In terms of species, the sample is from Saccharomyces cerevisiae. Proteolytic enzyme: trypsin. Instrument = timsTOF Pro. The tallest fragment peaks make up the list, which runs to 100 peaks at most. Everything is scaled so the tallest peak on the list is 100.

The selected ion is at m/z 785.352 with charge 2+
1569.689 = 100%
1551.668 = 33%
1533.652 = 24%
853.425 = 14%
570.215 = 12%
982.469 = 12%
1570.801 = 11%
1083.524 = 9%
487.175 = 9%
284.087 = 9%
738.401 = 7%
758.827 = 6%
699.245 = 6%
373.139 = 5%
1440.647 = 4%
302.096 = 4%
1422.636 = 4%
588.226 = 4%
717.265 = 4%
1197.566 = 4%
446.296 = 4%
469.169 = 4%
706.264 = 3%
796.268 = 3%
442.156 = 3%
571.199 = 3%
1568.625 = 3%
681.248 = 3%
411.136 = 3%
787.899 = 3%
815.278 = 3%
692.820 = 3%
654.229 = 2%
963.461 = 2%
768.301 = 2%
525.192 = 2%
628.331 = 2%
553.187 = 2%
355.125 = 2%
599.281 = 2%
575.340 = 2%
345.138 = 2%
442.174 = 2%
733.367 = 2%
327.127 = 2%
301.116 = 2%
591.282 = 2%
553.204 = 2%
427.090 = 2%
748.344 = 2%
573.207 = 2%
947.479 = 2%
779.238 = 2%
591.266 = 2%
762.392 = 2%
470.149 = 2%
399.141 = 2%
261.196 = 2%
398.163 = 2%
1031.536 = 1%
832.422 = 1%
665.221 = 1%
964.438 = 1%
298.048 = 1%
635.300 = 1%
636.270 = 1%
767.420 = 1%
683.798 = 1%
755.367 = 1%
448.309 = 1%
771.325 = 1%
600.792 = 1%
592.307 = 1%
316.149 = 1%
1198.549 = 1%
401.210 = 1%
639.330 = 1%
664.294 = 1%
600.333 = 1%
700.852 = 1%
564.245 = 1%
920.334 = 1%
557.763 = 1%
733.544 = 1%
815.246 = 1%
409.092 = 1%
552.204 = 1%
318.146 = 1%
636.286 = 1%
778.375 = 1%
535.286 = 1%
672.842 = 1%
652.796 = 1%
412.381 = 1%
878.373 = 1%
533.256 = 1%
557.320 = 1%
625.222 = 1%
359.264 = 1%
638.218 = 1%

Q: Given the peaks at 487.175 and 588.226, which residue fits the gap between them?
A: Measured gap 101.051 versus residue mass 101.048: a match to threonine (T).

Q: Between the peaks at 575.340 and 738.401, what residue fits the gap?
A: Difference 163.061, in line with tyrosine (Y) (residue mass 163.063).

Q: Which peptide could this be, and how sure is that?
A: EGDANTEDYESVLK 99%

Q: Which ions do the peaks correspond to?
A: y3 (359.26) | y4 (446.30) | y5 (575.34) | y6 (738.40) | y7 (853.43) | y8 (982.47) | y9 (1083.52) | y10 (1197.57) | y10++ (599.28) | y13 (1440.65) | b3 (302.10) | b4 (373.14) | b5 (487.18) | b6 (588.23) | b7 (717.27) | y5-H2O (557.32) | y9-H2O++ (533.26) | y12-NH3++ (683.80) | y13-H2O (1422.64) | b3-H2O (284.09) | b4-H2O (355.13) | b5-H2O (469.17) | b5-NH3 (470.15) | b6-H2O (570.22) | b6-NH3 (571.20) | b7-H2O (699.25) | b8-NH3 (815.28) | a4 (345.14) | parent (1569.69) | DAN internal (301.12) | ESV internal (316.15)

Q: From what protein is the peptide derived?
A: ULP1-interacting protein 4 (UIP4, Q08926), residues 264 to 277.

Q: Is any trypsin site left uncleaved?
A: None.

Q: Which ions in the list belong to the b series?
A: b3, b4, b5, b6 and b7.